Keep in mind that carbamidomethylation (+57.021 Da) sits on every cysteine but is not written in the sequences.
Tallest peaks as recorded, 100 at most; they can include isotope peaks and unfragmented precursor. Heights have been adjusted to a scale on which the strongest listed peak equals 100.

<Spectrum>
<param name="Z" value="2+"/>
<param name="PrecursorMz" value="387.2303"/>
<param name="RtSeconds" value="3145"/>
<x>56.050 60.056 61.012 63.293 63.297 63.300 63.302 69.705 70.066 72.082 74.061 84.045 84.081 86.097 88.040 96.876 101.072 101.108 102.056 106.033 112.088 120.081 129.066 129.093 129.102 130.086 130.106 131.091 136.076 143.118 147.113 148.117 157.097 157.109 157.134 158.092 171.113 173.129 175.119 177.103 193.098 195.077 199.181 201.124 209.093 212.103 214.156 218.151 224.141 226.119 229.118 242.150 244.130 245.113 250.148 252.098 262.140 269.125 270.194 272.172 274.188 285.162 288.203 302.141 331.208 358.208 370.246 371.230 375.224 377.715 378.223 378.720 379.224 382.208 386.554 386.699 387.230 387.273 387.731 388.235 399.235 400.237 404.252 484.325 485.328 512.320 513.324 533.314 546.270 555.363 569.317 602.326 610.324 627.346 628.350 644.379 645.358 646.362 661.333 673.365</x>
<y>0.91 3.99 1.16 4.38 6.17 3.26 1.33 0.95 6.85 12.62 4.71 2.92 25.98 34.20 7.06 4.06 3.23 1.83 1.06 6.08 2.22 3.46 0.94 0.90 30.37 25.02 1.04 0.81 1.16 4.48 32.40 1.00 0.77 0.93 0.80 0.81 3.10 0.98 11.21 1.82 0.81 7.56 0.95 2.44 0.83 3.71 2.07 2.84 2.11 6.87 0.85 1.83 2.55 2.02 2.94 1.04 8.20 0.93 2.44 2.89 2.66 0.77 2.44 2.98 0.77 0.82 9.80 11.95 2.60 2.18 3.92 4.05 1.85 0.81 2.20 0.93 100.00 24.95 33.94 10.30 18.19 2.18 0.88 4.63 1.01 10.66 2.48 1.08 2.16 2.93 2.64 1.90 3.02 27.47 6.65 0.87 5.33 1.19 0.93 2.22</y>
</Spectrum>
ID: KAQLADK
Posterior probability: 20%
Runners-up: KAQALDK (confidence 15%)
Measured neutral mass: 772.446 Da
What each peak is (top candidate):
84.045	imm. Q-NH3
84.081	imm. K-NH3
86.097	imm. L/I
88.040	imm. D
101.072	imm. Q
101.108	a1
129.102	y1-H2O
130.086	y1-NH3
130.106	y1-H2O M+1
131.091	y1-NH3 M+1
147.113	y1
148.117	y1 M+1
244.130	y2-H2O
245.113	y2-NH3
262.140	y2
378.223	parent-H2O²⁺
378.720	parent-NH3²⁺
379.224	parent-NH3²⁺ M+1
387.230	parent²⁺
387.731	parent²⁺ M+1
388.235	parent²⁺ M+2
484.325	a5
485.328	a5 M+1
512.320	b5
513.324	b5 M+1
610.324	b6-NH3
627.346	b6
628.350	b6 M+1
645.358	y6
646.362	y6 M+1

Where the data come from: Recorded for this sample: organism: Synechococcus; treatment: cyanophage infection. The digest was prepared with trypsin. Measured on Q Exactive (HCD).